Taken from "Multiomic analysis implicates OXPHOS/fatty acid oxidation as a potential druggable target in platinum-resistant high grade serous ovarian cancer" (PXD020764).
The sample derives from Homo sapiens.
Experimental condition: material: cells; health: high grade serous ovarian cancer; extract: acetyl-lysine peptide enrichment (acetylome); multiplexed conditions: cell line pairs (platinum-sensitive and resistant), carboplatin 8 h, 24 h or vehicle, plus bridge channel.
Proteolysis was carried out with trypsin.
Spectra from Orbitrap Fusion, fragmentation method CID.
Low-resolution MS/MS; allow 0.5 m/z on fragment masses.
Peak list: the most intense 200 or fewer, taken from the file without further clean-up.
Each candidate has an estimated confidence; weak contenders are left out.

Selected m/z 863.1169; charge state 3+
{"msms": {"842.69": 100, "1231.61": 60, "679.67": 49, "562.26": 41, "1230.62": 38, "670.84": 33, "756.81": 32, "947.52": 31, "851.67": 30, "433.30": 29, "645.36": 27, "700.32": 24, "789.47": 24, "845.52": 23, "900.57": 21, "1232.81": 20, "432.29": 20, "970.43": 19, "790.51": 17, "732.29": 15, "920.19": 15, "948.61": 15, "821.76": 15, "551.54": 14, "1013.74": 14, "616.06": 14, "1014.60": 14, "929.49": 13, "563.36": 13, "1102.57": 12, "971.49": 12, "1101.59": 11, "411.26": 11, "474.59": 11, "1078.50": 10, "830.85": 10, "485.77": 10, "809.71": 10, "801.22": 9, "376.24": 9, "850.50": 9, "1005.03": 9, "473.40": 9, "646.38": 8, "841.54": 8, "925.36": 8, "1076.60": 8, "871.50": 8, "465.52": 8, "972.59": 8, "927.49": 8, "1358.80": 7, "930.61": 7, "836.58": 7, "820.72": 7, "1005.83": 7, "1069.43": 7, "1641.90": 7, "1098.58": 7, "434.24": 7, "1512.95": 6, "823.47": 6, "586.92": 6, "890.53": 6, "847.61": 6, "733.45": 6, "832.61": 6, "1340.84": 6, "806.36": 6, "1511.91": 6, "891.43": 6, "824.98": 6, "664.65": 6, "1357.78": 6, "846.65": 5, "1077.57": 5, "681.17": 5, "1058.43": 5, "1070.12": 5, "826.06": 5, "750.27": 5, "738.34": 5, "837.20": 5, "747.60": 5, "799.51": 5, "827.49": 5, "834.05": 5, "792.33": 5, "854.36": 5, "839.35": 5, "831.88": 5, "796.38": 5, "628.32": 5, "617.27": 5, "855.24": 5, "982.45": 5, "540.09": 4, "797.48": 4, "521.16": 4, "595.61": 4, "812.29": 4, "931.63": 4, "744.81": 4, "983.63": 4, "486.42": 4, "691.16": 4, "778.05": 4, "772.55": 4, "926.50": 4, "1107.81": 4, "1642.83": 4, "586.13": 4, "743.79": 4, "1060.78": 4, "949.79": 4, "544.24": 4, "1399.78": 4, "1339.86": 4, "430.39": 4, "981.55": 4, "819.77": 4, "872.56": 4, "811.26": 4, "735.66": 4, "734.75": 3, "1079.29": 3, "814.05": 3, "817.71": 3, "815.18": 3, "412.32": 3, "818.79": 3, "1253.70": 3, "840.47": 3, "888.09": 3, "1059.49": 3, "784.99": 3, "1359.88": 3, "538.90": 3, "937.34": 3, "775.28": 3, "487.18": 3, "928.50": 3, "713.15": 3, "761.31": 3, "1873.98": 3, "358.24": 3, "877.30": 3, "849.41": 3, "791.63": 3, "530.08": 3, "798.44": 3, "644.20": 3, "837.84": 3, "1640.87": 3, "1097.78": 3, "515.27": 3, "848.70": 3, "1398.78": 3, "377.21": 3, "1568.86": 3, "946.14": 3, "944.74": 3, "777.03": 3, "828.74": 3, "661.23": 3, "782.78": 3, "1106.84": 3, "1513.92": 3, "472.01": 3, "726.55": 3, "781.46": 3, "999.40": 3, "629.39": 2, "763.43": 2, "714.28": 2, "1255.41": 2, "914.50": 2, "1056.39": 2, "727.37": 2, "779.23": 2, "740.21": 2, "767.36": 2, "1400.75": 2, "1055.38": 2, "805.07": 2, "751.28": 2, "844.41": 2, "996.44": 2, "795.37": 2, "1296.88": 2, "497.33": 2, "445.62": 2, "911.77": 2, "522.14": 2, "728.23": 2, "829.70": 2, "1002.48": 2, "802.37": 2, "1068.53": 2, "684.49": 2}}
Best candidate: [TMT6plex]-GATGEPEVMEPALEGTGK[Acetyl]EGK[TMT6plex] - 99%
Formula: C105[13C]8H185N25[15N]2O39S; Share of listed intensity explained: 36%; Bond coverage: 14 of 20; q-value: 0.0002; Neutral mass: 2586.329 Da
Peak identities: 376.24 is y1, 377.21 is y1 M+1, 433.30 is y2, 434.24 is y2 M+1, 485.77 is b8(2+), 562.26 is y3, 563.36 is y3 M+1, 616.06 is b10(2+) or y15(3+), 645.36 is b5, 646.38 is b5 M+1, 670.84 is y11-H2O(2+) or y11-NH3(2+), 679.67 is y11(2+), 700.32 is b12(2+), 732.29 is y4, 733.45 is y4 M+1, 756.81 is b13(2+), 789.47 is y5, 809.71 is y13(2+), 871.50 is b7, 890.53 is y6, 929.49 is y7-H2O, 930.61 is y7-H2O M+1, 947.52 is y7, 948.61 is y7 M+1, 970.43 is b8, 971.49 is b8 M+1, 1013.74 is b18(2+), 1076.60 is y8, 1077.57 is y8 M+1, 1078.50 is b19(2+), 1101.59 is b9, 1230.62 is b10, 1357.78 is y11, 1640.87 is b14